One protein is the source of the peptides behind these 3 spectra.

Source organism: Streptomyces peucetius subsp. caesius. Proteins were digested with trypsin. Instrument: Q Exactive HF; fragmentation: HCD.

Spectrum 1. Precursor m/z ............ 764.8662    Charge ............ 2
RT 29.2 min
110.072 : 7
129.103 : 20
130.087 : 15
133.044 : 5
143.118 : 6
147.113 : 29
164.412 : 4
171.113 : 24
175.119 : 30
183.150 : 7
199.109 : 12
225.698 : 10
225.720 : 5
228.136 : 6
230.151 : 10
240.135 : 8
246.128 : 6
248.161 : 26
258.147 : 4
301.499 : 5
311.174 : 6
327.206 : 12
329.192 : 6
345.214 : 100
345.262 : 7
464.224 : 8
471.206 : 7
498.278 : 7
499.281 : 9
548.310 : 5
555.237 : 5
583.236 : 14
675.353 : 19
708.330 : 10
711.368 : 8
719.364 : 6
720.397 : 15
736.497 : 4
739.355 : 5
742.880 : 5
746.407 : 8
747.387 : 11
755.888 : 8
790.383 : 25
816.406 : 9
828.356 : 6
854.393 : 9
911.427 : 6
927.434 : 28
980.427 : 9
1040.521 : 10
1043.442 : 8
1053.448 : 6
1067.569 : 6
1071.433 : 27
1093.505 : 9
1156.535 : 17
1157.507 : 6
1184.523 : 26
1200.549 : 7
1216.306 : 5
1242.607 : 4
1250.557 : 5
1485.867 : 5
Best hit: LGGTC[Carbamidomethyl]LHN[Deamidated]GC[Carbamidomethyl]IPTK (0.99)
Identified fragments:
110.072 : 7 = imm(H)
129.103 : 20 = y1-H2O
130.087 : 15 = y1-NH3
133.044 : 5 = imm(C(cam))
143.118 : 6 = a2
147.113 : 29 = y1
164.412 : 4 = unassigned
171.113 : 24 = b2
175.119 : 30 = unassigned
183.150 : 7 = unassigned
199.109 : 12 = PT internal
225.698 : 10 = unassigned
225.720 : 5 = unassigned
228.136 : 6 = b3
230.151 : 10 = y2-H2O
240.135 : 8 = unassigned
246.128 : 6 = unassigned
248.161 : 26 = y2
258.147 : 4 = unassigned
301.499 : 5 = unassigned
311.174 : 6 = b4-H2O
327.206 : 12 = y3-H2O
329.192 : 6 = unassigned
345.214 : 100 = y3
345.262 : 7 = unassigned
464.224 : 8 = y8 2+
471.206 : 7 = b5-H2O
498.278 : 7 = unassigned
499.281 : 9 = unassigned
548.310 : 5 = unassigned
555.237 : 5 = unassigned
583.236 : 14 = unassigned
675.353 : 19 = y6
708.330 : 10 = y13 2+
711.368 : 8 = a7
719.364 : 6 = unassigned
720.397 : 15 = unassigned
736.497 : 4 = unassigned
739.355 : 5 = b7
742.880 : 5 = unassigned
746.407 : 8 = unassigned
747.387 : 11 = unassigned
755.888 : 8 = unassigned
790.383 : 25 = y7
816.406 : 9 = unassigned
828.356 : 6 = unassigned
854.393 : 9 = b8
911.427 : 6 = unassigned
927.434 : 28 = y8
980.427 : 9 = unassigned
1040.521 : 10 = y9
1043.442 : 8 = a10
1053.448 : 6 = unassigned
1067.569 : 6 = unassigned
1071.433 : 27 = b10
1093.505 : 9 = unassigned
1156.535 : 17 = unassigned
1157.507 : 6 = unassigned
1184.523 : 26 = b11
1200.549 : 7 = y10
1216.306 : 5 = unassigned
1242.607 : 4 = unassigned
1250.557 : 5 = unassigned
1485.867 : 5 = unassigned

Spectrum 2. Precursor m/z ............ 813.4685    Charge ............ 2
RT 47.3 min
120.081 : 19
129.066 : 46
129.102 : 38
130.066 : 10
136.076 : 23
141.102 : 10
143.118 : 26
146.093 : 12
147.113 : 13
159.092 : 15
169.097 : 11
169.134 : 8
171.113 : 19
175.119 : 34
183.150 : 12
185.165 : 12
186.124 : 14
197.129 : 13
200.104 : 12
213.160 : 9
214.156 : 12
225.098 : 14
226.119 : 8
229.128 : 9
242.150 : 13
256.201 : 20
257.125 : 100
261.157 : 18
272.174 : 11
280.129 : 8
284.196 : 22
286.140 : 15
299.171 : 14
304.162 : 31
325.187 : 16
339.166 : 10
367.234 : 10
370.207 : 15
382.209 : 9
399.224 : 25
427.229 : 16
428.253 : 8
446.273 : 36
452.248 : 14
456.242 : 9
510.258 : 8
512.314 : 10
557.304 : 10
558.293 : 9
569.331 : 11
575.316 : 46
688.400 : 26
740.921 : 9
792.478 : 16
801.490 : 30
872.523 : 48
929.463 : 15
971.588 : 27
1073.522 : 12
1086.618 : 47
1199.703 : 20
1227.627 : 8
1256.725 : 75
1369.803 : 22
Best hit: GAQLGLDVALIEK[Carbamidomethyl]NK (0.90)
Identified fragments:
120.081 : 19 = unassigned
129.066 : 46 = b2
129.102 : 38 = y1-H2O
130.066 : 10 = unassigned
136.076 : 23 = unassigned
141.102 : 10 = unassigned
143.118 : 26 = LG-CO internal
146.093 : 12 = unassigned
147.113 : 13 = y1
159.092 : 15 = unassigned
169.097 : 11 = unassigned
169.134 : 8 = unassigned
171.113 : 19 = LG internal
175.119 : 34 = unassigned
183.150 : 12 = unassigned
185.165 : 12 = unassigned
186.124 : 14 = unassigned
197.129 : 13 = unassigned
200.104 : 12 = AQ internal
213.160 : 9 = unassigned
214.156 : 12 = QL-CO internal
225.098 : 14 = unassigned
226.119 : 8 = unassigned
229.128 : 9 = a3
242.150 : 13 = QL internal
256.201 : 20 = unassigned
257.125 : 100 = b3
261.157 : 18 = y2
272.174 : 11 = unassigned
280.129 : 8 = unassigned
284.196 : 22 = LGL internal
286.140 : 15 = GLD internal
299.171 : 14 = QLG internal
304.162 : 31 = unassigned
325.187 : 16 = unassigned
339.166 : 10 = unassigned
367.234 : 10 = unassigned
370.207 : 15 = b4
382.209 : 9 = unassigned
399.224 : 25 = LGLD internal
427.229 : 16 = b5
428.253 : 8 = y7-NH3 2+
446.273 : 36 = y3
452.248 : 14 = unassigned
456.242 : 9 = unassigned
510.258 : 8 = unassigned
512.314 : 10 = unassigned
557.304 : 10 = y4-H2O
558.293 : 9 = y4-NH3
569.331 : 11 = unassigned
575.316 : 46 = y4
688.400 : 26 = y5
740.921 : 9 = y13-NH3 2+
792.478 : 16 = unassigned
801.490 : 30 = y6
872.523 : 48 = y7
929.463 : 15 = unassigned
971.588 : 27 = y8
1073.522 : 12 = unassigned
1086.618 : 47 = y9
1199.703 : 20 = y10
1227.627 : 8 = unassigned
1256.725 : 75 = y11
1369.803 : 22 = y12

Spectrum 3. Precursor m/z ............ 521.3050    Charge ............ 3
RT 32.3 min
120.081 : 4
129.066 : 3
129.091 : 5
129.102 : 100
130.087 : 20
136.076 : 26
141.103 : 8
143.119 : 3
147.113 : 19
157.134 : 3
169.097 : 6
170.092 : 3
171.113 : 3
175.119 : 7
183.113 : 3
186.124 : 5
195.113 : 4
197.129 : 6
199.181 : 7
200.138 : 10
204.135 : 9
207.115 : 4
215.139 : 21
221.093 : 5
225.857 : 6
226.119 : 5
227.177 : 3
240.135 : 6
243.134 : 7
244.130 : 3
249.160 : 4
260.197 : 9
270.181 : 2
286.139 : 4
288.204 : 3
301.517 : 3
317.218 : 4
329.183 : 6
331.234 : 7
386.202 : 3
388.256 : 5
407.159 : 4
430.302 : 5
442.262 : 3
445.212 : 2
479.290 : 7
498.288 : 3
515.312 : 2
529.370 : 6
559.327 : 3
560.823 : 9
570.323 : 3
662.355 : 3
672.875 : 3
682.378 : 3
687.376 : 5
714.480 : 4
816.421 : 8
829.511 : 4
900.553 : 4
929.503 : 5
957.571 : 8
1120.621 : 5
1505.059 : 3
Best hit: AKEIYGADK[Carbamidomethyl]VVALK (0.90)
Identified fragments:
120.081 : 4 = unassigned
129.066 : 3 = unassigned
129.091 : 5 = unassigned
129.102 : 100 = y1-H2O
130.087 : 20 = y1-NH3
136.076 : 26 = imm(Y)
141.103 : 8 = unassigned
143.119 : 3 = unassigned
147.113 : 19 = y1
157.134 : 3 = unassigned
169.097 : 6 = unassigned
170.092 : 3 = unassigned
171.113 : 3 = unassigned
175.119 : 7 = unassigned
183.113 : 3 = b2-NH3
186.124 : 5 = unassigned
195.113 : 4 = unassigned
197.129 : 6 = unassigned
199.181 : 7 = unassigned
200.138 : 10 = b2
204.135 : 9 = unassigned
207.115 : 4 = unassigned
215.139 : 21 = unassigned
221.093 : 5 = unassigned
225.857 : 6 = unassigned
226.119 : 5 = unassigned
227.177 : 3 = unassigned
240.135 : 6 = unassigned
243.134 : 7 = unassigned
244.130 : 3 = unassigned
249.160 : 4 = unassigned
260.197 : 9 = y2
270.181 : 2 = VVA internal
286.139 : 4 = unassigned
288.204 : 3 = unassigned
301.517 : 3 = unassigned
317.218 : 4 = unassigned
329.183 : 6 = b3
331.234 : 7 = y3
386.202 : 3 = unassigned
388.256 : 5 = unassigned
407.159 : 4 = unassigned
430.302 : 5 = y4
442.262 : 3 = b4
445.212 : 2 = unassigned
479.290 : 7 = y9 2+
498.288 : 3 = unassigned
515.312 : 2 = unassigned
529.370 : 6 = y5
559.327 : 3 = unassigned
560.823 : 9 = y10 2+
570.323 : 3 = unassigned
662.355 : 3 = b6
672.875 : 3 = y12-H2O 2+
682.378 : 3 = unassigned
687.376 : 5 = unassigned
714.480 : 4 = y6
816.421 : 8 = unassigned
829.511 : 4 = y7
900.553 : 4 = y8
929.503 : 5 = unassigned
957.571 : 8 = y9
1120.621 : 5 = y10
1505.059 : 3 = unassigned

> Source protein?
Dihydrolipoyl dehydrogenase (lpdA, A0ABY6I409).

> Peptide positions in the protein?
GAQLGLDVALIEKNK (27-41), LGGTCLHNGCIPTK (42-55), AKEIYGADKVVALK (361-374).

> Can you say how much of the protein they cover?
9% (43 of 462 residues).